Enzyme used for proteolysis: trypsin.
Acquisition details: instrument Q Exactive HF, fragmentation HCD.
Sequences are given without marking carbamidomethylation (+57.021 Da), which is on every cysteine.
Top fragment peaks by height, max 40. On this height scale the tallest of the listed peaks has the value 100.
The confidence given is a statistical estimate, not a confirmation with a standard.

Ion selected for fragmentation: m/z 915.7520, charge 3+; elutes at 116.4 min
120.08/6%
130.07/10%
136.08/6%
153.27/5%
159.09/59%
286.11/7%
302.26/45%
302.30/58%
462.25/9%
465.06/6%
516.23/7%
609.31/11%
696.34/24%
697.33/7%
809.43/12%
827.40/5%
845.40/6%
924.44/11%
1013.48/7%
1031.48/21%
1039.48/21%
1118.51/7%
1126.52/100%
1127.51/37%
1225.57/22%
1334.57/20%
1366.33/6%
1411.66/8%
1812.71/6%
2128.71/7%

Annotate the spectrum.
Imm-F (120.08), Imm-W (159.09), y3 (462.25), b8^2+ (516.23), y4 (609.31), y5 (696.34), y11-H2O^2+ (697.33), y6 (809.43), b7-H2O (827.40), b7 (845.40), y7 (924.44), b8-H2O (1013.48), b8 (1031.48), y8 (1039.48), b9 (1118.51), y9 (1126.52), y10 (1225.57), b11 (1334.57), y11 (1411.66)

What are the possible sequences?
VTLHCSFWSSEWVSDDISFTWR
Match probability: 99%

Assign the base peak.
The signal at m/z 1126.52 is annotated y9: the last 9 residues (SDDISFTWR), charge 1+.

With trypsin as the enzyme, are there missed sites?
Missed sites: 0.

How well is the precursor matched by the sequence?
+0.4 ppm, based on a calculated m/z of 915.7516.